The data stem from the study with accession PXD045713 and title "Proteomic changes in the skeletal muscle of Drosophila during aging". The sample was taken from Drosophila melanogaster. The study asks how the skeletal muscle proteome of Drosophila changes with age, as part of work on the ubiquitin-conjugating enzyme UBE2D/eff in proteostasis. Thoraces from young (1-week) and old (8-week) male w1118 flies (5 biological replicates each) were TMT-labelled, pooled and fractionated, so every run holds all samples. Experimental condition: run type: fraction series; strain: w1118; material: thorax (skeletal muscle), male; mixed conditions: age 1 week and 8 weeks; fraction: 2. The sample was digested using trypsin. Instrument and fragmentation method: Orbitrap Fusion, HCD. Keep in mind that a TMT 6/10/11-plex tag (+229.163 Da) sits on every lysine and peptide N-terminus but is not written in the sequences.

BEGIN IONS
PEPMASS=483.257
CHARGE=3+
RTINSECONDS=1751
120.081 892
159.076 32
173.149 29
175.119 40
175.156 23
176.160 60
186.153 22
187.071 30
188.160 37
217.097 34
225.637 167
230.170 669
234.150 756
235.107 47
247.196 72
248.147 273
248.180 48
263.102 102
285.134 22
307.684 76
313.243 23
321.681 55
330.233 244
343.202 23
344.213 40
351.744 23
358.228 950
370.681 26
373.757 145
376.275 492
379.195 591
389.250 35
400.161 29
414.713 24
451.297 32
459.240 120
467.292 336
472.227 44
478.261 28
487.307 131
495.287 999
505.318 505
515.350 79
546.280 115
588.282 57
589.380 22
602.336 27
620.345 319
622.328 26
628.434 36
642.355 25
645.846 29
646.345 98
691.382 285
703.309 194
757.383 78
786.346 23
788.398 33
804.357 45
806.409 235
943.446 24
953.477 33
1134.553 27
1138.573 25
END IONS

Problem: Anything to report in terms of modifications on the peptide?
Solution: No, there is none to report.

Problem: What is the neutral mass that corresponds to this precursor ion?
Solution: M = (m/z − 1.00728) × 3 = 1446.749 Da.

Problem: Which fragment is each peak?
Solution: 376.275 -> y_1 +K, 505.318 -> y_2 +E, 620.345 -> y_3 +D, 691.382 -> y_4 +A, 806.409 -> y_5 +D, 953.477 -> y_6 +F, 358.228 -> b_1 +Q, 495.287 -> b_2 +H, 248.147 -> b_2 2+, 642.355 -> b_3 +F, 321.681 -> b_3 2+, 757.383 -> b_4 +D, 379.195 -> b_4 2+, 414.713 -> b_5 2+ +A, 943.446 -> b_6 +D, 472.227 -> b_6 2+, 487.307 -> y_2-H2O, 602.336 -> y_3-H2O, 788.398 -> y_5-H2O, 478.261 -> b_2-NH3, 370.681 -> b_4-NH3 2+, 330.233 -> a_1, 467.292 -> a_2, 159.076 -> int. DA-CO, 187.071 -> int. DA, 235.107 -> int. FD-CO, 263.102 -> int. FD, 285.134 -> int. HF, 400.161 -> int. HFD, 120.081 -> F immonium, 230.170 -> cleaved tag

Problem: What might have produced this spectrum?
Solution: QHFDADEK (confidence 0.99)

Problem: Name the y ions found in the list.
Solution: y1, y2, y3, y4, y5 and y6.

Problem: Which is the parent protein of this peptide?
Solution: G protein-coupled receptor kinase 1 (Gprk1, P32865), residues 547 to 554.

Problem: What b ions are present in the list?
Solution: b1, b2, b3, b4, b5 and b6.